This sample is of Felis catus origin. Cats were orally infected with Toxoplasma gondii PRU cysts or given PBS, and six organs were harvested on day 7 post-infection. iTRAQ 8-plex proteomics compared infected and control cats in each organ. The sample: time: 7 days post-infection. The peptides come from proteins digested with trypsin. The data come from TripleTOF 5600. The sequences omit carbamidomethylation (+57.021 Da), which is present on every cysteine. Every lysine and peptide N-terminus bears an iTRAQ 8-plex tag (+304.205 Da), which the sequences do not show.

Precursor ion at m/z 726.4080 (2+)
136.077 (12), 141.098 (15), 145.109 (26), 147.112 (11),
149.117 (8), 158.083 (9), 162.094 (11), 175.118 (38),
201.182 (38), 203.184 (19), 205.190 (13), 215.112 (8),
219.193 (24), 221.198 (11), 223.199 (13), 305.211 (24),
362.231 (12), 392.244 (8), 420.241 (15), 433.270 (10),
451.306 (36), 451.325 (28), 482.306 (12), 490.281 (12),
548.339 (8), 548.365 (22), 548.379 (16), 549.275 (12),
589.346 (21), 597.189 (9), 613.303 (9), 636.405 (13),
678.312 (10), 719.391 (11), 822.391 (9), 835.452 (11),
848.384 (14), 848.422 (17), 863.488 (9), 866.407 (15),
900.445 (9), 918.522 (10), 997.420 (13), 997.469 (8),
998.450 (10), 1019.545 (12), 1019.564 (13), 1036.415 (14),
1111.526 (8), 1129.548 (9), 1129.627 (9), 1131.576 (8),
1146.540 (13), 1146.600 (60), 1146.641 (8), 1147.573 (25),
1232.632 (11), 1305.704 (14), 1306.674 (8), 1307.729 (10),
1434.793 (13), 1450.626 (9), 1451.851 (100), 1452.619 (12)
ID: QTSLEPVAFR
Conf.: 0.90
PTMs: only the fixed ones; Molecular formula: C58[13C]7H106N17[15N]O19; Precursor error: -5.0 ppm; Bonds covered: 4 of 9; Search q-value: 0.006; Protein's organism: Felis catus; Precursor neutral mass: 1450.801 Da; Order not shown by the fragments: S3-E5, P6-F9
Fragment matches: y_1 at 175.118, whole tag at 305.211, b_1 at 433.270, y_5 at 589.346, b_5 at 863.488, y_8 at 918.522, y_9 at 1019.545